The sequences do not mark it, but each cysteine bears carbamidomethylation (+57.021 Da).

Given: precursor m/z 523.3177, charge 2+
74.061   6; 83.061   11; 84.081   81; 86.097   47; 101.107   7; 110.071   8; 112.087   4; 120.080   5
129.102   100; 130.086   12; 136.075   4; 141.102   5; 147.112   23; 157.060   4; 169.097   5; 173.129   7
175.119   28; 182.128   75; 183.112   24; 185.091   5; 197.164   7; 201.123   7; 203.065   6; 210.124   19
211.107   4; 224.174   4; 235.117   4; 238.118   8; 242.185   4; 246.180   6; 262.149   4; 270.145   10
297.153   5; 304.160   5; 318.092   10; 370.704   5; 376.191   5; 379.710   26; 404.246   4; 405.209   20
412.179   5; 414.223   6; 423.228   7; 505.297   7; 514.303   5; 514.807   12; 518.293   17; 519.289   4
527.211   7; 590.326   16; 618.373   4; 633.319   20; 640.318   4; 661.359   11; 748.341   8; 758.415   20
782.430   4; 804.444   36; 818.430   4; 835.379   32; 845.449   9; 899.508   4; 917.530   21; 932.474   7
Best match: KLGELTGTVK
Probability: 0.99
Chemical formula: C46H84N12O15
Share of listed intensity explained: 43%
Observed mass: 1044.621 Da
Order not shown by the fragments: G3-E4, G7-T8
What each peak is:
147.112 → y1+
246.180 → y2+
404.246 → y4+
505.297 → y5+
618.373 → y6+
804.444 → y8+
917.530 → y9+
242.185 → b2+
899.508 → b9+
129.102 → y1-H2O+
130.086 → y1-NH3+
224.174 → b2-H2O+
782.430 → b8-H2O+
101.107 → a1+
514.303 → p-H2O++
514.807 → p-NH3++
74.061 → imm T
84.081 → imm K-NH3
86.097 → imm L/I
Another precursor seems to contribute: LSSPATLNSR, charge 2, m/z 523.29; its peaks: y1+ 175.119, b2+ 201.123, y2+ 262.149, y3+ 376.191, y5+ 590.326, y6+ 661.359, y7+ 758.415, y8+ 845.449, y9+ 932.474

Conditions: The study covers Homo sapiens and Mus musculus. The protease here was trypsin. MS used: Q Exactive.